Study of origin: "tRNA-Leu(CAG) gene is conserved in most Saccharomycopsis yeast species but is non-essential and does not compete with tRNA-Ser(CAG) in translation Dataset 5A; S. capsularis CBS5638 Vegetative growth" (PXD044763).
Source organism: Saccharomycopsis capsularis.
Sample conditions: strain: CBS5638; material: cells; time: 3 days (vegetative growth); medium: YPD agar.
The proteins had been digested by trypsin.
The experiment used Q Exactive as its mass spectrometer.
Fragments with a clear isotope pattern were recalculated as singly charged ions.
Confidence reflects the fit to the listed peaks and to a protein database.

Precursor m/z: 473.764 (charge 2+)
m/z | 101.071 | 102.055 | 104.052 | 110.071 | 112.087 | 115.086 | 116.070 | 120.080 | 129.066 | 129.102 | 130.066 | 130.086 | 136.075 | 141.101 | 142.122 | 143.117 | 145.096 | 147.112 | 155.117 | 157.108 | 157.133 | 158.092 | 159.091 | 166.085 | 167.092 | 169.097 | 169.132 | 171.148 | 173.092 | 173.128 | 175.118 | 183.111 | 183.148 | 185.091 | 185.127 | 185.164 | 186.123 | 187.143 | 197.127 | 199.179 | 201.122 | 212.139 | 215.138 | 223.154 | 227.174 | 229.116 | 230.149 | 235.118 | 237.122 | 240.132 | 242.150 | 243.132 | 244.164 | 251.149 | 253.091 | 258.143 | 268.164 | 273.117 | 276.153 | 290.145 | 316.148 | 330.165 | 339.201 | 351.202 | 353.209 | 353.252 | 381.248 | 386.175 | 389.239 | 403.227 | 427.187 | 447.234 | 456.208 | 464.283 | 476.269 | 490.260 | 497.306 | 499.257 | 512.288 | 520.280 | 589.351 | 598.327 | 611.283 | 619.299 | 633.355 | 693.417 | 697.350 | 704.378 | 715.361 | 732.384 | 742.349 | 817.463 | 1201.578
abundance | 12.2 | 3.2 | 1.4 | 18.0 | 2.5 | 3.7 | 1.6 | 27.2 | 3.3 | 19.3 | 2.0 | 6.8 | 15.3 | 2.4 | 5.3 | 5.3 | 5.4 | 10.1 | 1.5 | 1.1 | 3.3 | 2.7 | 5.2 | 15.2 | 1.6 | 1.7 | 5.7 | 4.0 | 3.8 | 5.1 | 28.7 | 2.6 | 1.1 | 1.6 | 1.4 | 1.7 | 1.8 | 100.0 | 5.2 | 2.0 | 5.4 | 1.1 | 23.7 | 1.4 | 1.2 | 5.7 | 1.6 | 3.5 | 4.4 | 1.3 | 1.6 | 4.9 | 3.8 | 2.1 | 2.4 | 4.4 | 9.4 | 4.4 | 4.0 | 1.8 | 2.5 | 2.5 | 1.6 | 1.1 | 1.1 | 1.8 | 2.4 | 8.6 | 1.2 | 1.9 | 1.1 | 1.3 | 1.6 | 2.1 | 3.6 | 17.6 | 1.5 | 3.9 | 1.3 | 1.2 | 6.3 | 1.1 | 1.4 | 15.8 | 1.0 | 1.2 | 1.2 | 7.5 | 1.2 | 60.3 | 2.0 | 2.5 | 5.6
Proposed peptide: TILESLDR
ID confidence: 99%
PTMs: none; Chemical formula: C40H71N11O15; Theoretical neutral mass: 945.5131 Da; Intensity explained: 51%; Protein: COPII subunit (DASC09_005790, A0AAV5QFY2); Neutral mass: 945.513 Da; Order not shown by the fragments: T1-I2
Fragment assignments:
187.143,a2
732.384,y6
175.118,y1
215.138,b2
490.260,y4
619.299,y5
229.116,internal-LD
201.122,internal-SL
197.127,b2-H2O
173.128,internal-SL-CO
243.132,internal-LE
237.122,y4-NH3++
273.117,y2-NH3
102.055,Imm-E
158.092,y1-NH3
183.111,internal-SL-H2O
316.148,internal-SLD
330.165,internal-LES
112.087,Imm-R-NH3
199.179,internal-IL-CO
403.227,y3
290.145,y2
715.361,y6-NH3
227.174,internal-IL
157.108,y1-H2O